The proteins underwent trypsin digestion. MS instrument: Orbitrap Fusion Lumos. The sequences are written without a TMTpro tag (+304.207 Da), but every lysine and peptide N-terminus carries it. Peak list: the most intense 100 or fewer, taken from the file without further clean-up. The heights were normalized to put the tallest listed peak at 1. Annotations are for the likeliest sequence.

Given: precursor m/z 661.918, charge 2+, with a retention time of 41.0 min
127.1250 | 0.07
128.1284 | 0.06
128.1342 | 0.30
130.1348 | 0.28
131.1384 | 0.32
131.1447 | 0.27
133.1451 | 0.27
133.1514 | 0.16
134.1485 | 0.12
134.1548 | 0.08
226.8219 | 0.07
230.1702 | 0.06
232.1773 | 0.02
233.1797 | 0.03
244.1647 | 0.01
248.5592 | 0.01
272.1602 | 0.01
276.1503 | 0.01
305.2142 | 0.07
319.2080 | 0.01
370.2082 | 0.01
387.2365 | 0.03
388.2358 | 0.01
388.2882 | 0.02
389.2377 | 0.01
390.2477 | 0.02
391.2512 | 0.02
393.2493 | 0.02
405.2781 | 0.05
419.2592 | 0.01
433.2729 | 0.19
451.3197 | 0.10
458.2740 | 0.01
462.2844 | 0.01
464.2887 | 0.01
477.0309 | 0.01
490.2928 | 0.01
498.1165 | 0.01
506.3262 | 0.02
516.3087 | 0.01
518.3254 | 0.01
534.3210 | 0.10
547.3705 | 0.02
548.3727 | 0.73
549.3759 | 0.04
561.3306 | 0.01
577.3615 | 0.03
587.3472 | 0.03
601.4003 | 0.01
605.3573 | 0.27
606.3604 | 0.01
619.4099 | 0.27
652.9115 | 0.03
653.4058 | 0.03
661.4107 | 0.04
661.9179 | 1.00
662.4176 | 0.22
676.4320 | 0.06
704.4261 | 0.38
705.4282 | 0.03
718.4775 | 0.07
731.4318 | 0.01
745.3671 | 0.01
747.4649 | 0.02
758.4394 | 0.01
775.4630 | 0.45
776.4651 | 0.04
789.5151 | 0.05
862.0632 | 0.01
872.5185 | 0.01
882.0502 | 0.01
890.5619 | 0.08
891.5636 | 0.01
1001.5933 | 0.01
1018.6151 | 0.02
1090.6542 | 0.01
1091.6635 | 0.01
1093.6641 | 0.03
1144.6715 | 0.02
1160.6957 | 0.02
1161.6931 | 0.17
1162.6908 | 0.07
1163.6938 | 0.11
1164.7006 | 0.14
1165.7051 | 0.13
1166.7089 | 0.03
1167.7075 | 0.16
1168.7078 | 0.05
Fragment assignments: 127.1250 reporter ion, 128.1284 reporter ion, 128.1342 reporter ion, 130.1348 reporter ion, 131.1384 reporter ion, 131.1447 reporter ion, 133.1451 reporter ion, 133.1514 reporter ion, 134.1485 reporter ion, 134.1548 reporter ion, 272.1602 int TAV, 305.2142 cleaved tag, 405.2781 a1, 433.2729 b1, 451.3197 y1, 506.3262 a2, 516.3087 b2-H2O, 534.3210 b2, 548.3727 y2, 549.3759 y2 isotope, 577.3615 a3, 587.3472 b3-H2O, 601.4003 y3-H2O, 605.3573 b3, 606.3604 b3 isotope, 619.4099 y3, 652.9115 precursor-H2O++, 653.4058 precursor-NH3++, 661.9179 precursor++, 662.4176 precursor++ isotope, 676.4320 a4, 704.4261 b4, 705.4282 b4 isotope, 718.4775 y4, 747.4649 a5, 758.4394 b5-NH3, 775.4630 b5, 776.4651 b5 isotope, 789.5151 y5, 872.5185 b6, 890.5619 y6, 891.5636 y6 isotope
Proposed peptide: QTAVAPK
Reliability: firm, 99%
Formula: C47[13C]14H105N11[15N]4O16; Monoisotopic mass: 1321.8215 Da; Intensity explained: 81%; Bond coverage: 6 of 6